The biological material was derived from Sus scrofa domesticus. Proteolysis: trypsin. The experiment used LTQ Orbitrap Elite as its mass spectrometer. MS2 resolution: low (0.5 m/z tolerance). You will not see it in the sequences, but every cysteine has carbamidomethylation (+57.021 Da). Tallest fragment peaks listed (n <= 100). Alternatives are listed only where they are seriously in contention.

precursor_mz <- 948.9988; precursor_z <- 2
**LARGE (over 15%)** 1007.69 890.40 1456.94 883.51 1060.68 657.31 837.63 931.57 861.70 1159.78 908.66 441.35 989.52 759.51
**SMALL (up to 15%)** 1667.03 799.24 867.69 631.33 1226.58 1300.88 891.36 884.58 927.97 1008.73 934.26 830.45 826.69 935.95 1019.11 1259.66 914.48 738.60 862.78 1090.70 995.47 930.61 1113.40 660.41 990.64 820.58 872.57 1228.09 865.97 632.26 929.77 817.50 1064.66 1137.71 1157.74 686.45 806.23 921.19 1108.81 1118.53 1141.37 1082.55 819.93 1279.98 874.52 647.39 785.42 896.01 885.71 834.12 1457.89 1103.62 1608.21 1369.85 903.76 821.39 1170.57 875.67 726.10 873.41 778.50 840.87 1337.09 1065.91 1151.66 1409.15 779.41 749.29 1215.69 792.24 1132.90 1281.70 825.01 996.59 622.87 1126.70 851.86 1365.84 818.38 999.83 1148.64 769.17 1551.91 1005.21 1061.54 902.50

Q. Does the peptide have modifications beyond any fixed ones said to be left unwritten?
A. None to report.

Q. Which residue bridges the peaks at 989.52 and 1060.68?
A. Taking the difference yields 71.16, in agreement with alanine (A), residue mass 71.04.

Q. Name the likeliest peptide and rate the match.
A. {"QNVVPTVVAVGSDVDADVL": "98%"}

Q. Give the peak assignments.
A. b4+ 441.35, y6+ 631.33, b7+ 738.60, b8-NH3+ 820.58, b8-NH3+ isotope 821.39, b8+ 837.63, y9-H2O+ 872.57, y9-H2O+ isotope 873.41, y9+ 890.40, y9+ isotope 891.36, b9+ 908.66, y10+ 989.52, b10+ 1007.69, b10+ isotope 1008.73, y11+ 1060.68, y11+ isotope 1061.54, b11+ 1064.66, b12+ 1151.66, y12+ 1159.78, b14+ 1365.84, y15+ 1456.94, y15+ isotope 1457.89, b16+ 1551.91, b17+ 1667.03

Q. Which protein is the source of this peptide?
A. VWFA domain-containing protein (A0A8D0MCD5), residues 1021 to 1039; number of other genes with the same peptide: 9.

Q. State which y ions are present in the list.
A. y6, y9, y10, y11, y12 and y15.